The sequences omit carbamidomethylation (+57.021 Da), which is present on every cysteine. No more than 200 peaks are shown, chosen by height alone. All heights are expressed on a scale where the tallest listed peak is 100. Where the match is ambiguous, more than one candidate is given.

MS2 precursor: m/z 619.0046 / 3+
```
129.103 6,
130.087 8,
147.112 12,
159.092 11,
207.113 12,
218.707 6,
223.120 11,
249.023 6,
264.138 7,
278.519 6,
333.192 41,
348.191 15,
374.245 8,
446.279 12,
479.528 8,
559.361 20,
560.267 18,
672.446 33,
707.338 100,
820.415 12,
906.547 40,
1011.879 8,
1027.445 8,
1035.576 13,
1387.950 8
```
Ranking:
1. KTQSDFIESFLLLWK (0.99)
Modifications: none
Precursor error: -0.4 ppm
Bond coverage: 9 of 14
From protein: 4-vinyl reductase 4VR domain-containing protein (NVIE_000950, A0A060HL11)
Protein positions: 171-185
Protein's organism: Nitrososphaera viennensis
Observed mass: 1853.992 Da
Stretches of unproven order: K1-D5, S9-F10
Peak annotations:
- y1, 147.112
- y2, 333.192
- y3, 446.279
- y4, 559.361
- y5, 672.446
- y7, 906.547
- y8, 1035.576
- b5, 560.267
- b6, 707.338
- b7, 820.415
- y1-H2O, 129.103
- y1-NH3, 130.087
- int SFL, 348.191
- int FLL, 374.245
- immonium W, 159.092

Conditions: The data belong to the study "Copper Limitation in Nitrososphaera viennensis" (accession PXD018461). The sample material stems from Nitrososphaera viennensis EN76. Experimental condition: strain: EN76; material: cells; treatment: copper limitation (TETA chelator); time: 13 days; extract: TRIzol protein extract. Proteolysis was carried out with trypsin. Instrument: Q Exactive Plus. Peaks come from MaxQuant's processed lists, in which most multiply charged fragments are given as 1+.